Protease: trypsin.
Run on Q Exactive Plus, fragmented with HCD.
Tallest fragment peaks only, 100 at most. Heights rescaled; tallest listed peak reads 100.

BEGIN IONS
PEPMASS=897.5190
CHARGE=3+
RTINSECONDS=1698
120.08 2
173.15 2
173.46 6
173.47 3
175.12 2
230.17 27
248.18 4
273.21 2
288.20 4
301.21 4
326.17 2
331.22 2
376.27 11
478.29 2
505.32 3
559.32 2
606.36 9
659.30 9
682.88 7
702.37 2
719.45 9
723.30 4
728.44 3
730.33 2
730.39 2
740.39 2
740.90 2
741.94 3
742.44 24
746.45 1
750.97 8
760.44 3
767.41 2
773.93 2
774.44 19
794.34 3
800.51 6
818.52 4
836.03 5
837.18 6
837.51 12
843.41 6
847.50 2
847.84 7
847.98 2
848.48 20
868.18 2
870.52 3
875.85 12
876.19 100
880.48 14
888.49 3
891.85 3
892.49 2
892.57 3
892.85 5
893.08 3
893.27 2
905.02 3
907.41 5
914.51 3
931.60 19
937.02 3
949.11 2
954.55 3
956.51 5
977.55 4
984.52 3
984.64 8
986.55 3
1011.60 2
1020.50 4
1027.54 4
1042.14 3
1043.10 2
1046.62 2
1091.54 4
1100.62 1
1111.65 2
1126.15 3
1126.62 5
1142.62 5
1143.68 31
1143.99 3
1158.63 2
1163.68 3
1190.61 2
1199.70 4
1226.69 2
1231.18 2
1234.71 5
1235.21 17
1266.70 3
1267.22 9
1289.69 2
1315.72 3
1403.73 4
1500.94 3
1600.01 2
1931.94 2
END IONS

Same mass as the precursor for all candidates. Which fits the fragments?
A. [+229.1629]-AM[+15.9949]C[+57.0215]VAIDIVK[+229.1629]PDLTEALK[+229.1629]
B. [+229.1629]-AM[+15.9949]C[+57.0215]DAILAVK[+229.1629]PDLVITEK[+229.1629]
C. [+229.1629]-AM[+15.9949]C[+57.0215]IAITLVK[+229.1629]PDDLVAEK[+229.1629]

B, i.e. [+229.1629]-AM[+15.9949]C[+57.0215]DAILAVK[+229.1629]PDLVITEK[+229.1629]. Matched b and y ions: 3 for A, 27 for B and 4 for C.

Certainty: 0.99
Peak identities: whole tag 230.17 | a1 273.21 | b1 301.21 | int. PDL 326.17 | y1 376.27 | y2 505.32 | y3 606.36 | b4-CH4SO 659.30 | y4 719.45 | b4 723.30 | b5-CH4SO 730.33 | y9++ 750.97 | b10++ 774.44 | b5 794.34 | y10++ 800.51 | y5 818.52 | y11++ 836.03 | p-CH4SO+++ 876.19 | b12++ 880.48 | y12++ 892.57 | b6 907.41 | y6 931.60 | b13++ 937.02 | y13++ 949.11 | b7-CH4SO 956.51 | b14-H2O++ 977.55 | b14++ 986.55 | b7 1020.50 | b8-CH4SO 1027.54 | y15++ 1042.14 | y7 1046.62 | b8 1091.54 | b9-CH4SO 1126.62 | y8 1143.68 | b9 1190.61 | y9 1500.94 | y10 1600.01